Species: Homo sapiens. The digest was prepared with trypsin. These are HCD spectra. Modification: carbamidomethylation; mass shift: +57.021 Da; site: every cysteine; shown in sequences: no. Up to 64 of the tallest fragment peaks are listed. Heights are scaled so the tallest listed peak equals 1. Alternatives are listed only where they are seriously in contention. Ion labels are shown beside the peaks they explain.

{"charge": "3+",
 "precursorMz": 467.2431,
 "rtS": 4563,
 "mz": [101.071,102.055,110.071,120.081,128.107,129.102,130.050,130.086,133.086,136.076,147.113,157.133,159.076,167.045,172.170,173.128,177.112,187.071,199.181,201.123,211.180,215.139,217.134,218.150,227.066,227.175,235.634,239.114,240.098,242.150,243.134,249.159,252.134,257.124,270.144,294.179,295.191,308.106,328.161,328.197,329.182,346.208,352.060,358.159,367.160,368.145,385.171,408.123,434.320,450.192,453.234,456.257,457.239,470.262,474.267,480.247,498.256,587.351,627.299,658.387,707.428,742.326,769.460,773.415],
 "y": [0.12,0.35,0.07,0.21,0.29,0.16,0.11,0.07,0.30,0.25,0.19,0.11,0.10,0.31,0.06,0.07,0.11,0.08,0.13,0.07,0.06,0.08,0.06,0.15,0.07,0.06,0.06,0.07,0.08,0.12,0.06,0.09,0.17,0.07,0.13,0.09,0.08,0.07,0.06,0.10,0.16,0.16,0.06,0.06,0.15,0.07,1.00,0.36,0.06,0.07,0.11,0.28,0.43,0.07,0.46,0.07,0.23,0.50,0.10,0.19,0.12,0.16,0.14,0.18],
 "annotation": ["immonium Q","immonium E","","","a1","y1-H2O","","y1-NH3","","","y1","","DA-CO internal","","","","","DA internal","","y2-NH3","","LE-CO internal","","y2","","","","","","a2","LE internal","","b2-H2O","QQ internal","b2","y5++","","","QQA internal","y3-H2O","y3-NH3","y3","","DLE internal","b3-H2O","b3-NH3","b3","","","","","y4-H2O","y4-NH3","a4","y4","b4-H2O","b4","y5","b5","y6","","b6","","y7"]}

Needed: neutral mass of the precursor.
1398.707 Da, from (m/z − 1.00728) × 3.

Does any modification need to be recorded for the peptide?
Yes: acetylation on the N-terminus.

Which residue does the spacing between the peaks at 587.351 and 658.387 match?
Subtraction gives 71.036, which matches the residue mass of alanine (A) (71.037).

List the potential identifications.
(+42.01)-LNDLEDALQQAK [0.99]

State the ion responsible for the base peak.
Peak m/z 385.171 -> b3: the first 3 residues (LND), charge 1+.

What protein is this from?
Keratin, type II cytoskeletal 1 (KRT1, P04264), residues 444 to 455.

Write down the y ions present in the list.
y1, y2, y3, y4, y5, y6 and y7.